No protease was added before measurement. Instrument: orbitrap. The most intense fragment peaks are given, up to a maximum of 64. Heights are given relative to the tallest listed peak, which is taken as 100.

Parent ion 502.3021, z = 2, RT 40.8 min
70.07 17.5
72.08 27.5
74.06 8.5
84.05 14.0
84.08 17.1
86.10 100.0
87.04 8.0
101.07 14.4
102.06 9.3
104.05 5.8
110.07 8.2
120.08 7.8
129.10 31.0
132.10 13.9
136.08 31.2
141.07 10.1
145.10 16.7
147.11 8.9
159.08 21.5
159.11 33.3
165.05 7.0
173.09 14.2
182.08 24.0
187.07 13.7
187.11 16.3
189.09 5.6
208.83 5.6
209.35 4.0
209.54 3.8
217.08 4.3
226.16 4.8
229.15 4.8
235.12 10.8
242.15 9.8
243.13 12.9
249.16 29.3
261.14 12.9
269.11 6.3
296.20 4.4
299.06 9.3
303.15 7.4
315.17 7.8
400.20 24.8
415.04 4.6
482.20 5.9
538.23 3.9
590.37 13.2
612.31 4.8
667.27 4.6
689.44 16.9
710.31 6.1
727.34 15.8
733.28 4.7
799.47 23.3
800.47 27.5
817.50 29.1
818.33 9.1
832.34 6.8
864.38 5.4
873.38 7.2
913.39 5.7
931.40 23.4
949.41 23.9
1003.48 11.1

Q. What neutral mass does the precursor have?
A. It is 1002.590 Da, since (m/z − 1.00728) × 2 gives that value.

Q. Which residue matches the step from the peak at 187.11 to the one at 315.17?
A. The gap is 128.06, which matches glutamine (Q), residue mass 128.06.

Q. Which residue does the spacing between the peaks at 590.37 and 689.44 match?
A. They sit 99.07 apart, and that matches valine (V) (residue mass 99.07).

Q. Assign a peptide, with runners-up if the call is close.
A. SVQVMALKK
Confidence: 99%

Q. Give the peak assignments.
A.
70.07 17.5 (n/a)
72.08 27.5 (imm. V)
74.06 8.5 (n/a)
84.05 14.0 (imm. Q-NH3)
84.08 17.1 (imm. K-NH3)
86.10 100.0 (imm. L/I)
87.04 8.0 (n/a)
101.07 14.4 (imm. Q)
102.06 9.3 (n/a)
104.05 5.8 (imm. M)
110.07 8.2 (n/a)
120.08 7.8 (n/a)
129.10 31.0 (y1-H2O)
132.10 13.9 (n/a)
136.08 31.2 (n/a)
141.07 10.1 (n/a)
145.10 16.7 (n/a)
147.11 8.9 (y1)
159.08 21.5 (n/a)
159.11 33.3 (a2)
165.05 7.0 (n/a)
173.09 14.2 (n/a)
182.08 24.0 (n/a)
187.07 13.7 (n/a)
187.11 16.3 (b2)
189.09 5.6 (n/a)
208.83 5.6 (n/a)
209.35 4.0 (n/a)
209.54 3.8 (n/a)
217.08 4.3 (n/a)
226.16 4.8 (n/a)
229.15 4.8 (n/a)
235.12 10.8 (n/a)
242.15 9.8 (n/a)
243.13 12.9 (n/a)
249.16 29.3 (n/a)
261.14 12.9 (n/a)
269.11 6.3 (n/a)
296.20 4.4 (n/a)
299.06 9.3 (n/a)
303.15 7.4 (n/a)
315.17 7.8 (b3)
400.20 24.8 (n/a)
415.04 4.6 (n/a)
482.20 5.9 (n/a)
538.23 3.9 (n/a)
590.37 13.2 (y5)
612.31 4.8 (n/a)
667.27 4.6 (n/a)
689.44 16.9 (y6)
710.31 6.1 (n/a)
727.34 15.8 (n/a)
733.28 4.7 (n/a)
799.47 23.3 (n/a)
800.47 27.5 (y7-NH3)
817.50 29.1 (y7)
818.33 9.1 (n/a)
832.34 6.8 (n/a)
864.38 5.4 (n/a)
873.38 7.2 (n/a)
913.39 5.7 (n/a)
931.40 23.4 (n/a)
949.41 23.9 (n/a)
1003.48 11.1 (n/a)

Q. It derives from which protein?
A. Transportin-3 (TNPO3, Q9Y5L0), residues 586 to 594.

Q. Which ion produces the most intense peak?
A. The signal at m/z 86.10 is annotated imm. L/I: the immonium ion of leucine or isoleucine.